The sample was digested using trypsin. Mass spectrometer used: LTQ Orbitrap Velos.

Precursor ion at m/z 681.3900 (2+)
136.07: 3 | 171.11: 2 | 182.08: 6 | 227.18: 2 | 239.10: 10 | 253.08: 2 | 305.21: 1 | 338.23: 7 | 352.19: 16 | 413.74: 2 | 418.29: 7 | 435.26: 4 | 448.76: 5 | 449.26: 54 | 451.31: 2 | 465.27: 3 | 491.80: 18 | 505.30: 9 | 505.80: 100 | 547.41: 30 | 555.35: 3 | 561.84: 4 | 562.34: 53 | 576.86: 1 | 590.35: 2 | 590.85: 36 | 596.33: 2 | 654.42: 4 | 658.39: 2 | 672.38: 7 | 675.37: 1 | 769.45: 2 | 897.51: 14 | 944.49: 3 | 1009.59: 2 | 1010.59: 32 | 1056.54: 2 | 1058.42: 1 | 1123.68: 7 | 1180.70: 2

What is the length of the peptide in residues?
Its length is 10 residues.

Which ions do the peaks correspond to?
182.08 (y1+ +Y), 239.10 (y2+ +G), 352.19 (y3+ +L), 465.27 (y4+ +I), 944.49 (y9+), 418.29 (b1+ +[iTRAQ8plex]-L), 555.35 (b2+ +H), 654.42 (b3+ +V), 769.45 (b4+ +D), 413.74 (b5++ +G), 897.51 (b6+ +A), 449.26 (b6++), 1010.59 (b7+ +I), 505.80 (b7++), 1123.68 (b8+ +L), 562.34 (b8++), 1180.70 (b9+ +G), 590.85 (b9++), 672.38 (parent-H2O++), 171.11 (LG internal), 227.18 (IL internal), 136.07 (immonium Y), 305.21 (whole tag)

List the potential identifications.
[iTRAQ8plex]-LHVDGAILGY
Confidence: 99%
Other candidates: none